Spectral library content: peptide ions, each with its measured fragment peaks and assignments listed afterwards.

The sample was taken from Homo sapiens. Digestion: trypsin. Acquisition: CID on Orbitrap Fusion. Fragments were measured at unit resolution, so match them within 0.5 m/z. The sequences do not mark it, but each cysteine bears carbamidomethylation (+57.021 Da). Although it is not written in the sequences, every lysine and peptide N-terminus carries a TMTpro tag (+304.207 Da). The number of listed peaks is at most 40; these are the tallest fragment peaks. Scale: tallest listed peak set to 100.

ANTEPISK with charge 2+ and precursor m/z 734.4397
```text
376.23 / 20% "b1"
451.30 / 34% "y1"
490.33 / 17% "b2"
538.36 / 37% "y2"
584.57 / 14%
591.49 / 25% "b3"
651.56 / 16% "y3"
699.39 / 15%
704.00 / 12%
704.99 / 14%
707.39 / 14%
714.61 / 13%
716.29 / 32%
718.48 / 15%
719.44 / 12%
720.40 / 100% "b4"
721.50 / 30% "b4 isotope"
722.66 / 21%
725.36 / 42% "precursor-H2O 2+"
726.06 / 52%
748.52 / 90% "y4"
749.53 / 32% "y4 isotope"
771.49 / 16%
877.57 / 23% "y5"
930.59 / 25% "b6"
978.66 / 12% "y6"
1017.57 / 15% "b7"
1021.02 / 25%
1021.82 / 24%
1022.77 / 48%
1023.66 / 24%
1035.69 / 14%
1092.70 / 17% "y7"
1238.83 / 12%
1308.85 / 41%
1309.83 / 30%
1310.83 / 35%
1311.84 / 52%
1312.87 / 36%
1313.87 / 44%
```
Certainty: very high

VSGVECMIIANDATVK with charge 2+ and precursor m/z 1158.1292
```text
404.19 / 22% "b1"
451.31 / 59% "y1"
550.46 / 25% "y2"
647.42 / 19% "b4"
651.44 / 18% "y3"
722.44 / 45% "y4"
776.51 / 20% "b5"
837.59 / 19% "y5"
919.98 / 47%
920.81 / 53%
936.62 / 19% "b6"
951.53 / 48% "y6"
1005.73 / 20%
1022.62 / 85% "y7"
1023.63 / 16% "y7 isotope"
1067.56 / 50% "b7"
1135.70 / 68% "y8"
1136.56 / 30% "y8 isotope"
1140.60 / 27%
1142.16 / 20%
1149.13 / 21% "precursor-H2O 2+"
1180.66 / 82% "b8"
1181.65 / 22% "b8 isotope"
1248.82 / 23% "y9"
1249.78 / 16% "y9 isotope"
1279.09 / 22%
1293.72 / 100% "b9"
1294.90 / 39% "b9 isotope"
1364.79 / 65% "b10"
1395.97 / 54%
1396.90 / 20%
1478.76 / 18% "b11"
1539.83 / 28% "y11"
1593.84 / 66% "b12"
1664.79 / 23% "b13"
1668.92 / 20% "y12"
1765.92 / 20% "b14"
1846.87 / 33% "b15-H2O"
1864.99 / 18% "b15"
1911.96 / 28% "y15"
```
Certainty: very high

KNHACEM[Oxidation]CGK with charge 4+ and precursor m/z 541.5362
```text
334.68 / 12%
407.36 / 16%
450.63 / 19%
451.36 / 13% "y1"
469.36 / 13%
478.18 / 11%
493.32 / 14%
494.75 / 35% "b3 2+"
499.51 / 73% "b7 3+"
502.71 / 14%
505.22 / 11%
508.35 / 44% "y2"
509.58 / 23%
515.00 / 13%
517.40 / 11%
518.92 / 13%
520.23 / 11%
521.18 / 26%
522.17 / 25%
523.17 / 17%
525.73 / 100%
526.76 / 21%
529.75 / 11%
530.51 / 33% "b4 2+"
532.81 / 42%
534.49 / 19%
535.70 / 15%
552.94 / 15% "y6 2+ or b8 3+"
571.49 / 13%
610.40 / 11% "b5 2+"
668.52 / 39% "y3"
669.83 / 52%
670.70 / 24%
675.05 / 18% "b6 2+"
710.18 / 21%
732.11 / 11%
733.12 / 13%
734.18 / 22%
735.24 / 13%
748.58 / 14% "b7 2+"
```
Certainty: very high

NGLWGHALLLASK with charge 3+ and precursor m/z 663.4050
```text
451.33 / 24% "y1"
452.28 / 7% "y1 isotope"
485.25 / 9% "b6 2+"
520.92 / 29% "b7 2+"
521.61 / 4%
538.45 / 38% "y2"
539.38 / 5% "y2 isotope"
577.44 / 58% "b8 2+"
578.18 / 5%
591.40 / 3% "y3-H2O"
608.40 / 3%
609.44 / 40% "y3"
610.40 / 6% "y3 isotope"
611.41 / 3%
619.95 / 6%
620.68 / 5%
634.05 / 100% "b9 2+"
635.03 / 5%
645.29 / 7%
651.52 / 17%
654.77 / 9%
657.26 / 7%
676.70 / 5%
690.36 / 40% "b10 2+"
691.00 / 33%
691.96 / 3%
722.52 / 21% "y4"
723.50 / 9% "y4 isotope"
726.14 / 75% "b11 2+"
727.07 / 5%
756.53 / 4%
760.62 / 20% "b12-H2O 2+"
769.62 / 30% "b12 2+"
770.41 / 3%
832.39 / 3%
835.64 / 11% "y5"
916.32 / 5%
917.29 / 4%
948.69 / 7% "y6"
949.59 / 3% "y6 isotope"
```
Certainty: very high

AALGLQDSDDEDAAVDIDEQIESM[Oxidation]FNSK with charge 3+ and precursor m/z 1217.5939
```text
451.36 / 29% "y1"
538.39 / 37% "y2"
560.42 / 22% "b3"
652.52 / 37% "y3"
730.56 / 27% "b5"
799.51 / 50% "y4"
838.87 / 29% "b14 2+"
839.65 / 28%
858.59 / 29% "b6"
888.66 / 29% "b15 2+"
938.75 / 21% "y13 2+"
946.57 / 26% "y5"
973.58 / 24% "b7"
988.29 / 23% "y14 2+"
1023.79 / 22% "y15 2+"
1033.60 / 88% "y6"
1034.53 / 45% "y6 isotope"
1109.75 / 26%
1116.90 / 20% "y17 2+"
1144.56 / 21% "y7-H2O"
1145.67 / 22% "y7-NH3"
1162.63 / 88% "y7"
1163.59 / 40% "y7 isotope"
1191.11 / 34%
1196.71 / 26%
1199.93 / 40%
1245.42 / 93% "b21 2+"
1275.72 / 36% "y8"
1419.76 / 22% "b11"
1534.81 / 32% "b12"
1601.05 / 48% "b27 2+"
1601.79 / 24%
1605.82 / 43% "b13"
1606.83 / 26% "b13 isotope"
1647.85 / 27% "y11"
1676.78 / 46% "b14"
1677.81 / 32% "b14 isotope"
1775.91 / 100% "b15"
1776.86 / 67% "b15 isotope"
1875.90 / 22% "y13"
```
Certainty: very high